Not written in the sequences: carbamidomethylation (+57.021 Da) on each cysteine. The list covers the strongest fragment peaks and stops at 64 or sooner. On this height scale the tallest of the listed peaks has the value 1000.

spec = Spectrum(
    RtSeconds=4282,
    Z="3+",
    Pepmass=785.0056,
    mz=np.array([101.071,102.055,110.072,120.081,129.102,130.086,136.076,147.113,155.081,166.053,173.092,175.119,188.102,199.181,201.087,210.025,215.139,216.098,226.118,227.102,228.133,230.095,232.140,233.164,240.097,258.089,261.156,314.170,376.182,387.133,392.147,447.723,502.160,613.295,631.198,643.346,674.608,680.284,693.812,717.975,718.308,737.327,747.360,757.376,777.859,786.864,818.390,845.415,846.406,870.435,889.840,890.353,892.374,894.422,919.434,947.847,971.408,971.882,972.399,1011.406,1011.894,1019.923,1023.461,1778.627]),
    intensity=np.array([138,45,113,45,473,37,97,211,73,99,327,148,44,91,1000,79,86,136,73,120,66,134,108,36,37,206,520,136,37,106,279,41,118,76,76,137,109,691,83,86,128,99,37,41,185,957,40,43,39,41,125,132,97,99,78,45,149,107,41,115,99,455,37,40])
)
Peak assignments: 147.11 y1; 261.16 y2; 376.18 y3; 643.35 y6; 757.38 y7; 447.72 y8++; 971.41 y16++; 1019.92 y17++; 680.28 y17+++; 717.98 y18+++; 201.09 b2; 314.17 b3; 129.10 y1-H2O; 130.09 y1-NH3; 1011.41 y17-NH3++; 173.09 a2; 387.13 internal-PCE; 502.16 internal-PCED; 631.20 internal-PCEDE; 101.07 imm Q; 102.06 imm E; 110.07 imm H; 718.31 y18+++ iso1
Peptide call: AEIPCEDEQEQEHNGPLDNK with an M+1 precursor, highly likely
Modified residues: only the fixed ones; Formula: C95H146N28O40S; Protein match: SRSF protein kinase 1 (SRPK1, Q96SB4); Residues: 451-470; Observed mass: 2351.995 Da (M+1 peak)

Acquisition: Sample source (organism): Homo sapiens. Sample conditions: strain: primary erythroid progenitor (CFU-E) cells; material: whole cell lysate; clinical group: healthy donor; treatment: unstimulated, growth factor deprived; method: label-free LC-MS/MS, Q Exactive. Enzyme used for proteolysis: trypsin. Dissociation method: HCD.